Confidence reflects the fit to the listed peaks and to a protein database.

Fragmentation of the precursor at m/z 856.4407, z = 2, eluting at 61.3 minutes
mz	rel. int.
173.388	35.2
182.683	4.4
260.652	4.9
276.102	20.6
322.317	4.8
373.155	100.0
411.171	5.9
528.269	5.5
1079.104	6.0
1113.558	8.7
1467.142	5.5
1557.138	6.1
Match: DLDLASWVNVLIPPC(+57.02) (confidence 90%)
Modifications: carbamidomethylation on C15; Formula: C78H122N18O23S; Monoisotopic mass: 1710.8651 Da; Mass error: +1.0 ppm; Cleavages seen: 4 of 14; Protein: Putative pterin-4-alpha-carbinolamine dehydratase (FEAC_08340, A0A0D8FVU6); Residues: 70-84; Taxon: Ferrimicrobium acidiphilum; Order taken from the database: D1-A5, S6-V10, P14-C15
Fragment annotation: y2 at 276.102, y3 at 373.155, b5 at 528.269, b10 at 1113.558

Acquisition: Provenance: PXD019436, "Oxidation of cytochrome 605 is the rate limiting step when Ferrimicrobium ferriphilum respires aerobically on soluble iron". The specimen is from Ferrimicrobium acidiphilum DSM 19497. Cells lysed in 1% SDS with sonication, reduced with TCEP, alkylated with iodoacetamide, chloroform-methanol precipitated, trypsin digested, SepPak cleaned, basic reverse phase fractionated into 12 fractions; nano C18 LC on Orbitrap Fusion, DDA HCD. Recorded for this sample: run type: fraction series; strain: DSM 19497; material: cells; fraction: basic reverse phase fraction 05. Peptides were produced with trypsin as the protease. Fragmentation: HCD; instrument: Orbitrap Fusion.